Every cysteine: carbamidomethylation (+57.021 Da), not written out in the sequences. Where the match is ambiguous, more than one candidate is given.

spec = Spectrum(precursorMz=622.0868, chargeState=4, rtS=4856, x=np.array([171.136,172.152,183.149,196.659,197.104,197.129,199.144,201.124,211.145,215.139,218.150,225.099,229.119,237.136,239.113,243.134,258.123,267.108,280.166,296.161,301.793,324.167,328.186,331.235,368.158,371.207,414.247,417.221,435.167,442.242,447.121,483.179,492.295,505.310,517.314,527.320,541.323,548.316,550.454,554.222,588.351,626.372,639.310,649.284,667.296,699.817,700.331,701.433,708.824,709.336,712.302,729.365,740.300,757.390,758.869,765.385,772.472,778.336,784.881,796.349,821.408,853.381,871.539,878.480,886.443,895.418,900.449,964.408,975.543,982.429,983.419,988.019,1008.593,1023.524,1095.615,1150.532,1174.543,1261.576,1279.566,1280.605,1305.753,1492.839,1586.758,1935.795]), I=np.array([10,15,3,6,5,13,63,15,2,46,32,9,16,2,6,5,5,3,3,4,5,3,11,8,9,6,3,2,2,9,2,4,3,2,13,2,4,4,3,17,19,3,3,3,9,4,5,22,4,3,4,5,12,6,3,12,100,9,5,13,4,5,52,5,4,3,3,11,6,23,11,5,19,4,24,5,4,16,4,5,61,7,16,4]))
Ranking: {"VVEIADTHEWPISHVALAWIAK": 0.99}
Taxon: Sordaria macrospora
Observed mass: 2484.318 Da
Order taken from the database: I4-W10, A21-K22
Fragment ions: 183.149: internal PI-CO | 197.104: internal SH-CO | 199.144: b2 | 201.124: y2-NH3 | 211.145: internal PI | 215.139: internal EI-CO | 218.150: y2 | 225.099: internal SH | 229.119: internal VE | 237.136: internal HV | 239.113: internal TH | 243.134: internal EI | 258.123: internal AW | 267.108: internal HE | 324.167: internal SHV | 328.186: b3 | 331.235: y3 | 368.158: internal THE | 371.207: internal LAW | 442.242: internal ALAW | 483.179: internal DTHE | 517.314: y4 | 548.316: y10++ | 588.351: y5 | 639.310: b11++ | 701.433: y6 | 772.472: y7 | 871.539: y8 | 1008.593: y9 | 1095.615: y10 | 1305.753: y12

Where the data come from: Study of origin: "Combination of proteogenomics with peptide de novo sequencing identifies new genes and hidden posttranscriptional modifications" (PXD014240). Biological source: Sordaria macrospora. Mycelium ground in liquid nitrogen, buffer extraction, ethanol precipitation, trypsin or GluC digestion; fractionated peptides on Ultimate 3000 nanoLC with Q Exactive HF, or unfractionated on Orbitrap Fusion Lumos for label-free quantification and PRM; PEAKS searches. Sample conditions: strain: R19027 (wild type); genotype: wild type; genome: PRJNA391581; material: mycelium; time: 7 days; medium: BMM liquid medium; method: trypsin digestion, pH 8. The enzyme used for digestion was trypsin.